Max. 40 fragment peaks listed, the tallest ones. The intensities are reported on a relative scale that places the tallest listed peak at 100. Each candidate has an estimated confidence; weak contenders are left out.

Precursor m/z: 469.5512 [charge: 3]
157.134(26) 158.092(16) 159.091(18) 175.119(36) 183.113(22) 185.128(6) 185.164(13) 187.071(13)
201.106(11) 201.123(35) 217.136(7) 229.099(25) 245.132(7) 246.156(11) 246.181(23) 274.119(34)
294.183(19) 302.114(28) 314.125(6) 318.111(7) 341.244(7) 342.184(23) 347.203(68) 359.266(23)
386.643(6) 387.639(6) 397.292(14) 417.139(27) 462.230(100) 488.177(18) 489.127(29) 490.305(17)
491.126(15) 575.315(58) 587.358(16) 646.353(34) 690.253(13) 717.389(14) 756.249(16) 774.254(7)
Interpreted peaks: 175.119 is y1 +R, 246.156 is y2 +A, 347.203 is y3 +T, 462.230 is y4 +D, 575.315 is y5 +L, 646.353 is y6 +A, 717.389 is y7 +A, 302.114 is b2 +DW, 417.139 is b3 +D, 488.177 is b4 +A, 690.253 is b6 +MA, 158.092 is y1-NH3, 274.119 is a2, 157.134 is AL-CO internal, 185.128 is AL internal, 187.071 is DA internal, 318.111 is DAM internal, 159.091 is immonium W
Putative peptide: DWDAMAAALDTAR
Confidence: 99%
Modified residues: none
Formula: C59H91N17O21S
Calculated mass: 1405.6296 Da
Precursor error: +1.5 ppm
Backbone bonds with an ion: 10 of 12
Protein: DNA ligase (ligA, Q5LST6)
Taxon: Ruegeria pomeroyi
Residues whose order the peaks leave open: D1-W2, M5-A6

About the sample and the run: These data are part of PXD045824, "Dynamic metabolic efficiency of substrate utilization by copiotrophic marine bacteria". Species listed for the study: Alteromonas macleodii and Ruegeria pomeroyi DSS-3. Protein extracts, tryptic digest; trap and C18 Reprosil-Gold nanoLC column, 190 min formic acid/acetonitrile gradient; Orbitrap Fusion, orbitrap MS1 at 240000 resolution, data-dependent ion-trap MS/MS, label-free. Sample conditions: strain: DSS-3; material: cells; medium: acetate. Protein cleavage by trypsin. Measurements were performed with Orbitrap Fusion as the instrument.